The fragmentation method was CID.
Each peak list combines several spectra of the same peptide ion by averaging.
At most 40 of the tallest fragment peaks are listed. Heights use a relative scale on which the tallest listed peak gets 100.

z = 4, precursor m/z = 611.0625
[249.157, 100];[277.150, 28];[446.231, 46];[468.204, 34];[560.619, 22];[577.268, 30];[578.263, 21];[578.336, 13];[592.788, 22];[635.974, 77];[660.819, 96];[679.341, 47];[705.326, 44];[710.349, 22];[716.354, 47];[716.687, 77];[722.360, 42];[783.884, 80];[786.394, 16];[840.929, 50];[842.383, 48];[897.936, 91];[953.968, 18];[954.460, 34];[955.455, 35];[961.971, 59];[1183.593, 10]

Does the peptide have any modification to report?
Negative.

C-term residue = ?
R (arginine).

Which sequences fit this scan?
{"YLELQDLFVHEVLHQMPSSR": 0.99}

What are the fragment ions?
a2 (249.16), b2 (277.15), y4 (446.23), y14^3+ (560.62), y5 (577.27), y5 isotope (578.26), y11^2+ (660.82), y17^3+ (679.34), y6 (705.33), y12^2+ (710.35), y18^3+ (722.36), y13^2+ (783.88), y7 (842.38), y15^2+ (897.94), y8 (955.46), y16^2+ (961.97)

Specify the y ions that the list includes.
y4, y5, y6, y7, y8, y11, y12, y13, y14, y15, y16, y17 and y18.

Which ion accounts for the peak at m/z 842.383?
The peak at m/z 842.383 is y7: the last 7 residues (HQMPSSR), charge 1+.

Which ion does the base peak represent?
Peak m/z 249.157 -> a2: the first 2 residues (YL), charge 1+, minus CO.